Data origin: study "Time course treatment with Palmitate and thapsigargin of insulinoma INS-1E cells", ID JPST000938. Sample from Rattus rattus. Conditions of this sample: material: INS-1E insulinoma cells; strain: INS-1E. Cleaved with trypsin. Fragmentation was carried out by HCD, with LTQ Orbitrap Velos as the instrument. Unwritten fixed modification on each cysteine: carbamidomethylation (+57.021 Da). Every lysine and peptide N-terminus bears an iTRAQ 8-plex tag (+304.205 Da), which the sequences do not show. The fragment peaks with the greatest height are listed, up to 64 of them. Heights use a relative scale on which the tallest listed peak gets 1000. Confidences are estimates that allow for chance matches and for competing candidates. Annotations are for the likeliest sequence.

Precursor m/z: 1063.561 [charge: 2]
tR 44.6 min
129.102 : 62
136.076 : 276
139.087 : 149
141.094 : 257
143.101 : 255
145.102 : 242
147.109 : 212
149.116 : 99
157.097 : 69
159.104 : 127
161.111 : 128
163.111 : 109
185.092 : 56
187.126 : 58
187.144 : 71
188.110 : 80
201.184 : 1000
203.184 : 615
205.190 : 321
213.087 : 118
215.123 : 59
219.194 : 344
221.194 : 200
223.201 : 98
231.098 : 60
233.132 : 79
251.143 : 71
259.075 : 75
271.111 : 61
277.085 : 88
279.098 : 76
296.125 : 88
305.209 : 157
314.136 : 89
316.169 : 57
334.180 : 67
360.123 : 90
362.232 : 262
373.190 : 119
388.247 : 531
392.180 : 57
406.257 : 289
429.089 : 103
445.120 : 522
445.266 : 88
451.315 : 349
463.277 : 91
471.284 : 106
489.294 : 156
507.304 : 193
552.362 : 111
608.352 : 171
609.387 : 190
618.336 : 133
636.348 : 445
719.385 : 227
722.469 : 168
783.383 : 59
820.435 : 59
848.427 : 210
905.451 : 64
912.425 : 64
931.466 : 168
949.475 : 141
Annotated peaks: 636.348 is b3 | 451.315 is y1 | 406.257 is b1 | 136.076 is Imm-Y | 719.385 is b4-CH4SO | 848.427 is b5-CH4SO | 507.304 is b2 | 609.387 is y3 | 608.352 is a3 | 722.469 is y4 | 305.209 is cleaved tag | 489.294 is b2-H2O | 949.475 is b6-CH4SO | 618.336 is b3-H2O | 552.362 is y2 | 912.425 is b5 | 783.383 is b4 | 392.180 is internal IYD
Candidate: TTEM[Oxidation]ETIYDLGTK
Confidence: confident
Elemental formula: C78[13C]14H152N20[15N]2O32S
Calculated monoisotopic mass: 2125.1074 Da
Explained intensity: 30%
Bonds covered: 9 of 12
Residues the ladder does not order: T6-D9